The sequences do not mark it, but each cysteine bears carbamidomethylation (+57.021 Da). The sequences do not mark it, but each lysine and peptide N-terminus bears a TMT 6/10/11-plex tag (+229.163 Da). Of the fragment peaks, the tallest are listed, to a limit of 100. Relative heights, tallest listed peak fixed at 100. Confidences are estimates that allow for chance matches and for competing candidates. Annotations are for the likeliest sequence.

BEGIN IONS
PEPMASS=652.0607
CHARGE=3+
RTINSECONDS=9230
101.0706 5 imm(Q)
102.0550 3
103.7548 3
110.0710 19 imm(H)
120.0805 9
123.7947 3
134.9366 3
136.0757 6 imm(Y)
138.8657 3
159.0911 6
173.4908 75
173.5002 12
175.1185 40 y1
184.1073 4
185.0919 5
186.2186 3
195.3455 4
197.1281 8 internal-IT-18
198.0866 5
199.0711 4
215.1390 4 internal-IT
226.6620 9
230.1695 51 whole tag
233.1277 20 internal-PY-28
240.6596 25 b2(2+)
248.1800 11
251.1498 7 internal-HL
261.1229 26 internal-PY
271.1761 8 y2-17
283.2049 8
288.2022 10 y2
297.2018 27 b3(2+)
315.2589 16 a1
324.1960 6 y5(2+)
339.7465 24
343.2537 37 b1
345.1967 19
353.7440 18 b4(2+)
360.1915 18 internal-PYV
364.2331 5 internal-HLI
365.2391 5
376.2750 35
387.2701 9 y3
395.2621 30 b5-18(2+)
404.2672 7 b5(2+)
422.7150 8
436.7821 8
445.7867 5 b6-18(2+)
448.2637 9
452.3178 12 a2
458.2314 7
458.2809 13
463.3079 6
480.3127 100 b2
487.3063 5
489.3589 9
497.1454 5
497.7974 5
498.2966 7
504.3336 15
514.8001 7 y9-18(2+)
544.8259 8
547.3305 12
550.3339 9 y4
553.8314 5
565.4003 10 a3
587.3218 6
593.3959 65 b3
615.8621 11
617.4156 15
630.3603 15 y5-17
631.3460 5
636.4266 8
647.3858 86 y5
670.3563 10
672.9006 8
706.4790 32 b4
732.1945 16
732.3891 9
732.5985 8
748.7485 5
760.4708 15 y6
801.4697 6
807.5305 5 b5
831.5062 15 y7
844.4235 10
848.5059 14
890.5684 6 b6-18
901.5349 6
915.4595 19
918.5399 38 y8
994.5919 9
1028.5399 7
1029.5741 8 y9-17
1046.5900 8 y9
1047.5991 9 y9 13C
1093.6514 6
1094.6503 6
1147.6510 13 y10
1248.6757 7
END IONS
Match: IHLITTQSAIPYVLR (near certain, 99%)
Intensity explained: 60%; Order not fixed by the main ion series: none

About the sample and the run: Species: Sus scrofa domesticus. Recorded for this sample: strain: Large White; material: myocardial tissue. The peptides come from proteins digested with trypsin. The fragmentation method was HCD, and the measurements were made on Orbitrap Fusion.